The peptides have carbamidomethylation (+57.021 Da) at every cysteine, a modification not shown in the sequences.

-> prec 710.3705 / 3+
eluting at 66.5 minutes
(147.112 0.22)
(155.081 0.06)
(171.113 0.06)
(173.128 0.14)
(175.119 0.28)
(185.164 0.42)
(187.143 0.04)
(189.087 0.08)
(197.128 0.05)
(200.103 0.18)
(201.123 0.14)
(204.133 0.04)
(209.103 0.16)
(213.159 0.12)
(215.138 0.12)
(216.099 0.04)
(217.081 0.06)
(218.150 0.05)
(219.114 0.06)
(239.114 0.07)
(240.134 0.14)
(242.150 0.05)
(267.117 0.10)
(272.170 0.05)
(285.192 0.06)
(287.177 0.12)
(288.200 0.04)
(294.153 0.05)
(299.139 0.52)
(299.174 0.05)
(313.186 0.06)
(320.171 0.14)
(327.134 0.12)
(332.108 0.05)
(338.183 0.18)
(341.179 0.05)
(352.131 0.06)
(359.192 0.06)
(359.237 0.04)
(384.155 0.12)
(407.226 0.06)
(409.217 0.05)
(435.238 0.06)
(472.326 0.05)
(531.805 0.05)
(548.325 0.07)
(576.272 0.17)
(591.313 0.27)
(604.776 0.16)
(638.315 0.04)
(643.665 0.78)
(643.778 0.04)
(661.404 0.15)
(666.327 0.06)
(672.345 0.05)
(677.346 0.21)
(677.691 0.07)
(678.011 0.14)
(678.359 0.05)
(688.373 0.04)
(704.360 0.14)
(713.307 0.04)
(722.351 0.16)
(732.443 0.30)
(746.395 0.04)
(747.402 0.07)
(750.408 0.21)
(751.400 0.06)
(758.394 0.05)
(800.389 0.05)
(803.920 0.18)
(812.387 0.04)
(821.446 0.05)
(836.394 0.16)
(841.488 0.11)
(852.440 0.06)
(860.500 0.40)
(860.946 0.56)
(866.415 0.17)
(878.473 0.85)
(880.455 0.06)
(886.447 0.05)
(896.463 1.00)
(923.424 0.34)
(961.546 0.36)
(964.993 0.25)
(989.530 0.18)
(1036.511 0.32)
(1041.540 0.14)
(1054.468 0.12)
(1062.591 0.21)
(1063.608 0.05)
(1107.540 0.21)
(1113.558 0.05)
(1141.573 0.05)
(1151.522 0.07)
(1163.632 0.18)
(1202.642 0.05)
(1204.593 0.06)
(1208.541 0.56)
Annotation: a2 = 173.13, y1 = 175.12, b2 = 201.12, y4^2+ = 287.18, b3-18 = 320.17, b3 = 338.18, b4 = 409.22, y16^3+ = 643.67, y17^3+ = 677.35, y5 = 688.37, precursor-18^3+ = 704.36, y12-18^2+ = 751.40, y6-17 = 800.39, y13^2+ = 803.92, y14-17^2+ = 852.44, y14^2+ = 860.95, b8 = 886.45, y15^2+ = 896.46, y16^2+ = 964.99, y8-18 = 1041.54, y9-17 = 1113.56
Best hit: VTHANSIYIAEIEDELRR [probable]
Modifications: none
Chemical formula: C92H149N27O31
Bonds covered: 9 of 17
Protein: Trans-1,2-dihydrobenzene-1,2-diol dehydrogenase (100117805, A0A7M7G8Z9)

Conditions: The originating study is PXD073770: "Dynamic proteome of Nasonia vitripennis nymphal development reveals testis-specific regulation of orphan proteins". The specimen is from Nasonia vitripennis. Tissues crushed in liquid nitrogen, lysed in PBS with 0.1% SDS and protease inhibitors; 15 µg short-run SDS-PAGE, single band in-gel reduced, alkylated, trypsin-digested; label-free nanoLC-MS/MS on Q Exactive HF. Protein digestion was performed with trypsin. Recorded on Q Exactive HF.